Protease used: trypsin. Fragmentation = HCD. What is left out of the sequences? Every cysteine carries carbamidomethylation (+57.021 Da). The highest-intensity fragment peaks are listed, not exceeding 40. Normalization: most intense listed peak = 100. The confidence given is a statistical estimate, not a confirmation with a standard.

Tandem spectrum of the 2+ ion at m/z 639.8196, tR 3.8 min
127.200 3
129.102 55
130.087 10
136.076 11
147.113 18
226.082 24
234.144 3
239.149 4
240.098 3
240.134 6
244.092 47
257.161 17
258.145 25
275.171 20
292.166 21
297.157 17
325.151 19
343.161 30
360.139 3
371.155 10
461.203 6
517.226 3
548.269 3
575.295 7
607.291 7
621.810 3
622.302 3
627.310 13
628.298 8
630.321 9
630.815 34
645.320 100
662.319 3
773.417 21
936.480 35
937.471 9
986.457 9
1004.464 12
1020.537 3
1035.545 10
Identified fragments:
129.102 y1-H2O
130.087 y1-NH3
136.076 immonium Y
147.113 y1
226.082 b2-H2O
244.092 b2
257.161 y2-H2O
258.145 y2-NH3
275.171 y2
292.166 internal YK
325.151 b3-H2O
343.161 b3
371.155 internal PGTD
548.269 y5
575.295 y10 2+
627.310 y6-H2O
628.298 y6-NH3
630.815 prec-H2O 2+
645.320 y6
773.417 y7
936.480 y8
986.457 b9-H2O
1004.464 b9
1035.545 y9
Best match: ENVYKPGTDQK
Estimated confidence: 99%
Elemental formula: C55H87N15O20; Calculated monoisotopic mass: 1277.6252 Da; Mass error: -0.4 ppm; Explained intensity: 87%; Bond coverage: 8 of 10; Species: Stylophora pistillata